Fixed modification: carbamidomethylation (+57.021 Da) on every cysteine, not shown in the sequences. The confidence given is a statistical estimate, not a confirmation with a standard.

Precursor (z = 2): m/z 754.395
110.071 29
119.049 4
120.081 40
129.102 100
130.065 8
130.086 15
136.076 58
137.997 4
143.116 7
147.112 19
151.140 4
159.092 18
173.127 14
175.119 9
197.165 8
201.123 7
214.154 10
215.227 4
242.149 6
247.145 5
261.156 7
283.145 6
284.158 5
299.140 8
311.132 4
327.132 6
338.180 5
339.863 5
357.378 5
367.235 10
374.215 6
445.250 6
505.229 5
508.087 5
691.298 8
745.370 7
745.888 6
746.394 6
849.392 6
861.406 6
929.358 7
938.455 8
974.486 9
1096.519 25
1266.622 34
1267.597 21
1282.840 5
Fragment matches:
147.11,y1
261.16,y2
505.23,y4
691.30,y5
861.41,y7
974.49,y8
1266.62,y10
129.10,y1-H2O
130.09,y1-NH3
745.89,parent-NH3++
136.08,Y immonium
159.09,W immonium
746.39,parent-NH3++ M+1
Proposed peptides:
#1 KIYELAVWDENK [99%]
Chemical formula: C70H106N16O21; Protein: Zinc finger protein 318 (ZNF318, Q5VUA4); Location: 1952-1963; Taxon: Homo sapiens; Observed mass: 1506.775 Da

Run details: The biological source of the sample is Homo sapiens. Sample details: strain: K562; treatment: none (nuclear proteome); extract: nuclear extract, FASP digest; method: label-free, SAX fractionation; fraction: SAX pH 4. Cleavage enzyme: trypsin. The fragmentation method was HCD.